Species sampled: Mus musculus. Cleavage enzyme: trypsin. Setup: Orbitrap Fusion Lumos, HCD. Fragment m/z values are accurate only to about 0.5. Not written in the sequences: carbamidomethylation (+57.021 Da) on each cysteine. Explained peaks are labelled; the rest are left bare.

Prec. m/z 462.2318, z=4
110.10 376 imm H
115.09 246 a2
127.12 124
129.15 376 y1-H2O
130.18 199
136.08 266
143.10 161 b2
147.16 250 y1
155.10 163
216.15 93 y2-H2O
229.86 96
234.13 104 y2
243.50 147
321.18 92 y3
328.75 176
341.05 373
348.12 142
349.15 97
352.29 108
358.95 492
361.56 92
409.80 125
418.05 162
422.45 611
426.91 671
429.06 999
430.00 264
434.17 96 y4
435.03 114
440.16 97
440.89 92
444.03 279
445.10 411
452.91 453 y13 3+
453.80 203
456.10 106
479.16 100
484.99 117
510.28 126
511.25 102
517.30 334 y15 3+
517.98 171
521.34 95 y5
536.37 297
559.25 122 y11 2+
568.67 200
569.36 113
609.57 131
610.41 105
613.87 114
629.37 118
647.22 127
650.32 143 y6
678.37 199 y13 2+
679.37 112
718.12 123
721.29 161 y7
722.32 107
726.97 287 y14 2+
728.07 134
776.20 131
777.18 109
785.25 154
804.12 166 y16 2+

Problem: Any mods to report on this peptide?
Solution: Negative.

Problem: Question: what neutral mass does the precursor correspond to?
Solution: (m/z − 1.00728) × 4 = 1844.898 Da.

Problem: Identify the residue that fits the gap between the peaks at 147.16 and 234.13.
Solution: Gap of 86.97 observed, consistent with residue mass 87.03 for serine (S).

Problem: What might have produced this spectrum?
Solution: AAPGPPHTSTAHAESLSSK (prob. 99%)